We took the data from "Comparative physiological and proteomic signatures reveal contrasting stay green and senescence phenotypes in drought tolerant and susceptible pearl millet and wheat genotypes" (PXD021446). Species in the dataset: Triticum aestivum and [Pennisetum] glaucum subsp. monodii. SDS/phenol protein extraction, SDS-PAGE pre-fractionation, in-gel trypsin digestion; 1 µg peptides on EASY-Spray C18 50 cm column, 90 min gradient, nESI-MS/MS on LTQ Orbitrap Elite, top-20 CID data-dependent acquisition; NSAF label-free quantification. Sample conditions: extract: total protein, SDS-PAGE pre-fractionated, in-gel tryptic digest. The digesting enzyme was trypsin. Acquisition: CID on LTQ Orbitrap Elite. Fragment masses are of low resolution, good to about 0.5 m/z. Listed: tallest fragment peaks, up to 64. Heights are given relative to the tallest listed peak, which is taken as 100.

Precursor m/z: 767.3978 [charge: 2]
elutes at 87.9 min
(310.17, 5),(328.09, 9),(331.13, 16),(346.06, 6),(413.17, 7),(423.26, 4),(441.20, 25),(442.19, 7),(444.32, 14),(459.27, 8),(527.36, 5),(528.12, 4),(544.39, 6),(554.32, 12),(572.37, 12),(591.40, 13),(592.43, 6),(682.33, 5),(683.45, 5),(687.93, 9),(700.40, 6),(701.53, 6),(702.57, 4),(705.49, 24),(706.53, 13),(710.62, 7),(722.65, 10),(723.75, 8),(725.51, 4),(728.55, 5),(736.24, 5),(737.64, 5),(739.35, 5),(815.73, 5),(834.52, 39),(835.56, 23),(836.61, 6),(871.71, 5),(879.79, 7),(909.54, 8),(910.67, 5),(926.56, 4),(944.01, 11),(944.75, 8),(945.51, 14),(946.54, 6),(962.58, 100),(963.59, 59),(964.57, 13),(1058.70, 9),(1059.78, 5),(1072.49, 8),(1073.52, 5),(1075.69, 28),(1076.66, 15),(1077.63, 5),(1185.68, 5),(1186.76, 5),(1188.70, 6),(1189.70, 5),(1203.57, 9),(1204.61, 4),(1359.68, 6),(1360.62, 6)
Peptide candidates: {"ESELIQENFLGVR": 0.99}
Mods: none | Calculated monoisotopic mass: 1532.7835 Da | Bond coverage: 9 of 12 | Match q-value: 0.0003 | Neutral mass: 1532.781 Da | Residues the ladder does not order: E1-E3, G11-V12
Ion assignments:
328.09,b3-H2O
331.13,y3
346.06,b3
441.20,b4-H2O
442.19,b4-H2O 13C
444.32,y4
459.27,b4
544.39,a5
554.32,b5-H2O
572.37,b5
591.40,y5
592.43,y5 13C
682.33,b6-H2O
700.40,b6
705.49,y6
706.53,y6 13C
834.52,y7
835.56,y7 13C
926.56,b8-NH3
945.51,y8-NH3
946.54,y8-NH3 13C
962.58,y8
963.59,y8 13C
1058.70,y9-NH3
1059.78,y9-NH3 13C
1072.49,b9-H2O
1075.69,y9
1076.66,y9 13C
1185.68,b10-H2O
1186.76,b10-NH3
1188.70,y10
1189.70,y10 13C
1203.57,b10
1204.61,b10 13C
1359.68,b12
1360.62,b12 13C